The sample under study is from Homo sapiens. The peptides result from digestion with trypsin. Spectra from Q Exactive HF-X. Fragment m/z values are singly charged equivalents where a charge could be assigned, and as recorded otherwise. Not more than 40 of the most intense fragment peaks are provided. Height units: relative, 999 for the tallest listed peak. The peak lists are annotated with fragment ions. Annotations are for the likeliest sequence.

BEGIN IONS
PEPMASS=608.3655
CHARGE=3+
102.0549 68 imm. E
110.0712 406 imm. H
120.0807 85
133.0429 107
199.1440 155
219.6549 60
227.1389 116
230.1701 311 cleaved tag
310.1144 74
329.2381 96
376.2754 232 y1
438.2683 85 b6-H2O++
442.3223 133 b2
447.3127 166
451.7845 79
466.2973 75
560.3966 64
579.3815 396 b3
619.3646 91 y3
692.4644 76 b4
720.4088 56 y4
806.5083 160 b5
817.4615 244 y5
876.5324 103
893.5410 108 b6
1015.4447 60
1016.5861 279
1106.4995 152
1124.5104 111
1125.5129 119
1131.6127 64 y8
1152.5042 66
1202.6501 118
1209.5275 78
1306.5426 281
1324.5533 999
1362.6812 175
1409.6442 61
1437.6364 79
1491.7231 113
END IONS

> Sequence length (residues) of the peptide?
12 residues.

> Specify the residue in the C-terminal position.
That is lysine (K).

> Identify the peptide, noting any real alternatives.
[TMT6plex]-IVHINSIPTNEK[TMT6plex] 98%

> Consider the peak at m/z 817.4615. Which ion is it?
The ion observed at m/z 817.4615 is y5. It represents the last 5 residues (PTNEK), charge 1+.